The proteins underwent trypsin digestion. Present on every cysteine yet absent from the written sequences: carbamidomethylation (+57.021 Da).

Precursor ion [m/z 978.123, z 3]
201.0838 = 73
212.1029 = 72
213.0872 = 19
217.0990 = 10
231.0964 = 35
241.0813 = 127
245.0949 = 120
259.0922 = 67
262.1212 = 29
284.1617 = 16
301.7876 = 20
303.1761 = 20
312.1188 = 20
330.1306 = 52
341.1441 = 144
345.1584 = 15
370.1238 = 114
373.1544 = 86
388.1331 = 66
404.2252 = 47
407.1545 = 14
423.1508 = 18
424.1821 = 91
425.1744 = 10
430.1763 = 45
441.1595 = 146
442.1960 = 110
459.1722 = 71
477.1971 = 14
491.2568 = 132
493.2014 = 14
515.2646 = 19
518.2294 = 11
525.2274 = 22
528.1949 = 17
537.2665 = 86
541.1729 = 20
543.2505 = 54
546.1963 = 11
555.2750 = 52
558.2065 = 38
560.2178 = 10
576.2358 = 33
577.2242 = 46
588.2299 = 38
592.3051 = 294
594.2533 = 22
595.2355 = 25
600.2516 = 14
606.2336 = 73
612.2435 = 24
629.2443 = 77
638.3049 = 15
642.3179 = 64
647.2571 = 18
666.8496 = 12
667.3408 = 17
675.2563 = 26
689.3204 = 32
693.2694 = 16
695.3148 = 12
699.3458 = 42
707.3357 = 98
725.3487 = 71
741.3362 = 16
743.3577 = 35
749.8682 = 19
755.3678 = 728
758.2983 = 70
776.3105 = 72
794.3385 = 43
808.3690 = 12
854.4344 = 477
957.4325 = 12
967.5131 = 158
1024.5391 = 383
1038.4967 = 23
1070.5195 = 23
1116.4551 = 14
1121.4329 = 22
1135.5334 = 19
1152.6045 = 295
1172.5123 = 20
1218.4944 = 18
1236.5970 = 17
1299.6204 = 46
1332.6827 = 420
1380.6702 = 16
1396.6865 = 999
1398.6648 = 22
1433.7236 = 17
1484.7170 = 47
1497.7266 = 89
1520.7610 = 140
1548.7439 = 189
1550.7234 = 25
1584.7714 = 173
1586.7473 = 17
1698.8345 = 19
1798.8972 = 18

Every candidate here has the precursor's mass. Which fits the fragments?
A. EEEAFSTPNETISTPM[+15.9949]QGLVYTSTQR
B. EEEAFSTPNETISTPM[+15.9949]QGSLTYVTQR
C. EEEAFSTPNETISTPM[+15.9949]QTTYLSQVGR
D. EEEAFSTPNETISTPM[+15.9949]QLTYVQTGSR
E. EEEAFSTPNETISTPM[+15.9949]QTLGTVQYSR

Choose A, EEEAFSTPNETISTPM[+15.9949]QGLVYTSTQR. Ion matches (b and y): 19 for A, 15 for B, 12 for C, 12 for D and 12 for E.

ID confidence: 0.99
Fragment matches:
ion	m/z
y2	303.1761
y3	404.2252
y4	491.2568
y5	592.3051
y6	755.3678
y7	854.4344
y8	967.5131
y9	1024.5391
y10	1152.6045
y11	1299.6204
y12	1396.6865
y13	1497.7266
y14	1584.7714
y16	1798.8972
b2	259.0922
b3	388.1331
b4	459.1722
b5	606.2336
b6	693.2694
y12-CH4SO	1332.6827
y14-CH4SO	1520.7610
b2-H2O	241.0813
b3-H2O	370.1238
b4-H2O	441.1595
b5-H2O	588.2299
b6-H2O	675.2563
b7-H2O	776.3105
b10-H2O	1116.4551
a2	231.0964
int. PN	212.1029
int. PM[+15.9949]-CO	217.0990
int. PM[+15.9949]	245.0949
int. EEA-H2O	312.1188
int. EEA	330.1306
int. PNE	341.1441
int. PM[+15.9949]Q	373.1544
int. PM[+15.9949]QG	430.1763
int. TPNE	442.1960
int. EEAF	477.1971
int. PNETI	555.2750